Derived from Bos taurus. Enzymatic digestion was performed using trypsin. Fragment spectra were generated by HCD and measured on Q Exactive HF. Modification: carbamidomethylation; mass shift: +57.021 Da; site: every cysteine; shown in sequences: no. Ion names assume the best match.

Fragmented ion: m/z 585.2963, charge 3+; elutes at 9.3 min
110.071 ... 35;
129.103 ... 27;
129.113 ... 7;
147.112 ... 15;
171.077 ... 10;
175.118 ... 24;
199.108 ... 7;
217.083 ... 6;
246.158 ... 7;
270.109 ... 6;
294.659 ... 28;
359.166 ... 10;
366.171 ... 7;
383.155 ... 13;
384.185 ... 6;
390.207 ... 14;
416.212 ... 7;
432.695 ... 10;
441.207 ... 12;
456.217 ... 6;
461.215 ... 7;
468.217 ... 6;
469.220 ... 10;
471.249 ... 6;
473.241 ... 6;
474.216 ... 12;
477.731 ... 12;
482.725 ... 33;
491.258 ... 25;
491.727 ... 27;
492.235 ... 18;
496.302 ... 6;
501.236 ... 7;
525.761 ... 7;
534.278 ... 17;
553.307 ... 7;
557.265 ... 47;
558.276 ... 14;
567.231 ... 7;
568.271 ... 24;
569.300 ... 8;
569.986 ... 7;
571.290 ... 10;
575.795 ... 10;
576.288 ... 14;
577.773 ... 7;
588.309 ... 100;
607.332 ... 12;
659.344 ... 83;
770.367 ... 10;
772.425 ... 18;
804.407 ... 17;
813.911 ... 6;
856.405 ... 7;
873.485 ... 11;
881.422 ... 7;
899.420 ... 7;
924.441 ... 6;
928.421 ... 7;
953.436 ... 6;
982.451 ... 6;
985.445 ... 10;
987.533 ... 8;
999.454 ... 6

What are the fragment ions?
y6 588.309 | y7 659.344 | immonium H 110.071 | b8-18^2 482.725 | y6^2 294.659 | b8^2 491.727 | y5 491.258 | y1 175.118 | y8 772.425 | y4 390.207 | b5 607.332 | b7^2 441.207 | y9 873.485 | b7-17^2 432.695 | y6-17 571.290 | y10 987.533 | immonium R 129.113 | b7 881.422 | int. PT 199.108 | b8 982.451 | y5-18 473.241 | b6^2 384.185

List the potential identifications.
KNNIHCNTIAPTAGSR [confident]

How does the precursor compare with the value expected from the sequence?
A theoretical m/z of 585.2969 puts the error at -1.1 ppm.